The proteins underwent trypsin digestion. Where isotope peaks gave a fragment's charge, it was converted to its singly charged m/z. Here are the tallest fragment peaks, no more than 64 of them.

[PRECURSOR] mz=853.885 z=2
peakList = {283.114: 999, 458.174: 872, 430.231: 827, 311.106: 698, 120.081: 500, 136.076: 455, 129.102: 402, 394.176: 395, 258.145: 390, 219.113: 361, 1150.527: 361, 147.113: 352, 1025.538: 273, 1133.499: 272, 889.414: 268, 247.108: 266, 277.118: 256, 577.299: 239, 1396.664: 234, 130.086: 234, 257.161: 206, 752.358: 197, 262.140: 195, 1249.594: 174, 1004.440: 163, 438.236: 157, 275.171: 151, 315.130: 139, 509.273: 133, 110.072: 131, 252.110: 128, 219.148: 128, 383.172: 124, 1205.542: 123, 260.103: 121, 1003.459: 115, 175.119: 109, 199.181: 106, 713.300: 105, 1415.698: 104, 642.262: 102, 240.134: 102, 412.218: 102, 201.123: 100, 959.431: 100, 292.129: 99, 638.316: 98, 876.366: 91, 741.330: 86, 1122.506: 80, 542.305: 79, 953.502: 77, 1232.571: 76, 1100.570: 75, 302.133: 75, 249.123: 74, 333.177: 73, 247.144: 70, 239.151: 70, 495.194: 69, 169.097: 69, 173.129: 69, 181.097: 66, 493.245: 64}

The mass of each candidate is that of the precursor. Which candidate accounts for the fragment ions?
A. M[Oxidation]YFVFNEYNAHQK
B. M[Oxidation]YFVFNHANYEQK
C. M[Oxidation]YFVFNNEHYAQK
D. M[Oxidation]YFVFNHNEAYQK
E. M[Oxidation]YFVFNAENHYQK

D, namely M[Oxidation]YFVFNHNEAYQK.

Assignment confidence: confident
Fragment assignments: {"immonium H": 110.07, "immonium F": 120.08, "y1-H2O": 129.10, "y1-NH3": 130.09, "immonium Y": 136.08, "y1": 147.11, "FV-CO internal": 219.15, "b2-CH4SO": 247.11, "FV internal": 247.14, "NH internal": 252.11, "y2-H2O": 257.16, "y2-NH3": 258.15, "y2": 275.17, "a2": 283.11, "YQ internal": 292.13, "b2": 311.11, "NEA internal": 315.13, "b3-CH4SO": 394.18, "y3": 438.24, "b3": 458.17, "b4-CH4SO": 493.25, "NHNE internal": 495.19, "y4": 509.27, "y5": 638.32, "y6": 752.36, "y7": 889.41, "y8": 1003.46, "y9-NH3": 1133.50, "y9": 1150.53, "b10-CH4SO": 1205.54, "y10-NH3": 1232.57, "y10": 1249.59, "y11": 1396.66}